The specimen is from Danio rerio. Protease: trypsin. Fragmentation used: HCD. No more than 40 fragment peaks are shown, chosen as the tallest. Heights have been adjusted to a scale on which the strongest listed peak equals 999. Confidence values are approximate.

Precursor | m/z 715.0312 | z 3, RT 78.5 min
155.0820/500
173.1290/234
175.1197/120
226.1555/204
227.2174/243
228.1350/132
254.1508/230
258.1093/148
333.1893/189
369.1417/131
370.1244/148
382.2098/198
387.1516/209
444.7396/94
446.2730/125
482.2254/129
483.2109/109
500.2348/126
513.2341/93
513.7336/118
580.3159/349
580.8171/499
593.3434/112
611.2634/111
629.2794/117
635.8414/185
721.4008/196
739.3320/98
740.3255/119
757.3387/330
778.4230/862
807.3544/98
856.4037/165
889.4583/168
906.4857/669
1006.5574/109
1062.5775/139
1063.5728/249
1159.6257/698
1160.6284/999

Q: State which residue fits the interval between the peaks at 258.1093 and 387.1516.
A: Between the peaks lies a gap of 129.0423, matching glutamate (E), for which the residue mass is 129.0426.

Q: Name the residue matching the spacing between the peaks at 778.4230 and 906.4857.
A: Between the peaks lies a gap of 128.0627, matching glutamine (Q), for which the residue mass is 128.0586.

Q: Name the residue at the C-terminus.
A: R, that is, arginine.

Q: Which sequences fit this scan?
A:
#1 QEEIEAGVQPGVQGGAFLGTR (0.99)

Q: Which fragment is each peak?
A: 155.0820 [int(PG)] | 175.1197 [y_1] | 228.1350 [int(VQ)] | 254.1508 [int(PGV)] | 258.1093 [b_2] | 333.1893 [y_3] | 369.1417 [b_3-H2O] | 370.1244 [b_3-NH3] | 382.2098 [int(GVQP)] | 387.1516 [b_3] | 444.7396 [y_9-H2O^2+] | 446.2730 [y_4] | 482.2254 [b_4-H2O] | 483.2109 [b_4-NH3] | 500.2348 [b_4] | 580.3159 [y_12^2+] | 580.8171 [y_12^2+ M+1] | 593.3434 [y_5] | 611.2634 [b_5-H2O] | 629.2794 [b_5] | 721.4008 [y_7] | 739.3320 [b_7-H2O] | 757.3387 [b_7] | 778.4230 [y_8] | 856.4037 [b_8] | 889.4583 [y_9-NH3] | 906.4857 [y_9] | 1062.5775 [y_11] | 1159.6257 [y_12] | 1160.6284 [y_12 M+1]

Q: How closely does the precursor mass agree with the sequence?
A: The expected m/z is 715.0308, making the error +0.6 ppm.